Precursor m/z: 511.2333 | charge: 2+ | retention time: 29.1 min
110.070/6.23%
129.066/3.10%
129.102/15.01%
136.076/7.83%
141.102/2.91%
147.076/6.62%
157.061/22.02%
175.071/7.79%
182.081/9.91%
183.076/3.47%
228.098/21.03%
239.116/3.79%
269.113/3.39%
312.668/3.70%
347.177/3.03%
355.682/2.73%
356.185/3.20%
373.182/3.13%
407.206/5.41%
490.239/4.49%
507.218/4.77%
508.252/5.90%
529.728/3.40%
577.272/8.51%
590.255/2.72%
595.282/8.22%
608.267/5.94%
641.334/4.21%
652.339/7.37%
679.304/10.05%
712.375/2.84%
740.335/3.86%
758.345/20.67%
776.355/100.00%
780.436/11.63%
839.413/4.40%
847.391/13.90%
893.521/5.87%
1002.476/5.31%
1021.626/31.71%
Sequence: SSAPATHTSY, very high, 99%
Modifications: none | Elemental formula: C43H64N12O17 | Calculated monoisotopic mass: 1020.4512 Da | Mass error: +0.8 ppm | Intensity explained: 67% | Taxon: Homo sapiens | Measured neutral mass: 1020.452 Da
What each peak is: 110.070: immonium H, 136.076: immonium Y, 147.076: a2, 157.061: b2-18, 175.071: b2, 182.081: y1, 228.098: b3-18, 239.116: internal TH, 269.113: y2, 407.206: internal PATH, 507.218: y4, 508.252: internal PATHT, 590.255: y5-18, 595.282: internal PATHTS, 608.267: y5, 679.304: y6, 758.345: y7-18, 776.355: y7, 847.391: y8

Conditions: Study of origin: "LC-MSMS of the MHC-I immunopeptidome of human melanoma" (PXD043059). Species sampled: Homo sapiens. Data were acquired on peptides that had not been treated with a protease. The data come from orbitrap.